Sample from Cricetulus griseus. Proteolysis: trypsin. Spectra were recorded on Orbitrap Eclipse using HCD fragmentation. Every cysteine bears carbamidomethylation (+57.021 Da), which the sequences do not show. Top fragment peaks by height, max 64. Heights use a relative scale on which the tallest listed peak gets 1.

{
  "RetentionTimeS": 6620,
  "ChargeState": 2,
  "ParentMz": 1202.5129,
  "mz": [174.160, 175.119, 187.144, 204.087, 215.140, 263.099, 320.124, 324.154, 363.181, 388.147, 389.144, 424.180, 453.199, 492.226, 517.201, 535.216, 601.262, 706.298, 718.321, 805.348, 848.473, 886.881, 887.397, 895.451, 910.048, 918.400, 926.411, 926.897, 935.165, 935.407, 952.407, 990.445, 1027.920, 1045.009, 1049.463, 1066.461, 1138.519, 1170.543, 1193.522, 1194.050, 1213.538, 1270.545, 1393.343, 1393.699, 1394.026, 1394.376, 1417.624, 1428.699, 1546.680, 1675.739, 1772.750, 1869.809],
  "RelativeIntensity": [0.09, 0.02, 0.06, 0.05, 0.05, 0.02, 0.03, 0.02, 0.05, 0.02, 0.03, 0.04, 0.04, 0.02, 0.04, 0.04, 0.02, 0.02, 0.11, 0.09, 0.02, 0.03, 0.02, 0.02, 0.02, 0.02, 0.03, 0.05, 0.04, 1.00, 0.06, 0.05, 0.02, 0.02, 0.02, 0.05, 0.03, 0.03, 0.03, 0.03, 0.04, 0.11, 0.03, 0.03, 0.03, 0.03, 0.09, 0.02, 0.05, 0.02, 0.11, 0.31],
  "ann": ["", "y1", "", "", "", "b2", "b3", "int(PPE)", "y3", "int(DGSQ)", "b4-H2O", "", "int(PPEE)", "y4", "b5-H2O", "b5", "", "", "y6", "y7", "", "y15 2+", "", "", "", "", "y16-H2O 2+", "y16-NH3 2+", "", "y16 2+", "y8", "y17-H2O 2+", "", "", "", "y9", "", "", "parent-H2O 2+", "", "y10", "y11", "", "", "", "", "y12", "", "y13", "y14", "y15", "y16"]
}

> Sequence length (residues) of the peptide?
21 residues long.

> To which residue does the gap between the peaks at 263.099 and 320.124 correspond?
A residue mass of 57.021, that of glycine (G), matches the observed gap of 57.025.

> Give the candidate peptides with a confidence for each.
* FDGSQPPEEFGFNFSPEEGMR (confidence 0.99)